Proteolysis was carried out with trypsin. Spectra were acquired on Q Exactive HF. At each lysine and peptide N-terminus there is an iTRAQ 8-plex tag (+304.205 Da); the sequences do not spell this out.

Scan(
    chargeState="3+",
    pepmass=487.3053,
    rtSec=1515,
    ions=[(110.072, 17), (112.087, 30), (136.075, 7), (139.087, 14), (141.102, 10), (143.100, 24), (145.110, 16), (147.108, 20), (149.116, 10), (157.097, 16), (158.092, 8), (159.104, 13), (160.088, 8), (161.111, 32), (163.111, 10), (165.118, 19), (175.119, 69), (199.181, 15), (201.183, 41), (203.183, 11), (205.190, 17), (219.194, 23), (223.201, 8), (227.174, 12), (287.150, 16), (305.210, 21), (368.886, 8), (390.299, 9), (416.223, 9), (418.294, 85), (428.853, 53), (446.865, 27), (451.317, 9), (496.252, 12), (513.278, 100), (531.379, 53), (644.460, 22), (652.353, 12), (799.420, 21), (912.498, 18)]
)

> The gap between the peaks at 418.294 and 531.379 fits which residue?
The separation is 113.085, consistent with leucine or isoleucine (L/I) at residue mass 113.084.

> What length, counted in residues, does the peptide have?
10 residues long.

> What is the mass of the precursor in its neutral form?
1458.894 Da, which is the difference m/z − 1.00728 multiplied by 3.

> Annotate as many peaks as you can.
{"175.119": "y1", "416.223": "y4", "513.278": "y5", "418.294": "b1", "531.379": "b2", "644.460": "b3", "158.092": "y1-NH3", "496.252": "y5-NH3", "652.353": "y6-NH3", "799.420": "y7-NH3", "912.498": "y8-NH3", "390.299": "a1", "199.181": "internal LL-CO", "227.174": "internal LL", "112.087": "imm(R-NH3)", "305.210": "whole tag"}

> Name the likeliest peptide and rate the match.
ILLFRPGPSR
Probability: 99%

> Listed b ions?
b1, b2 and b3.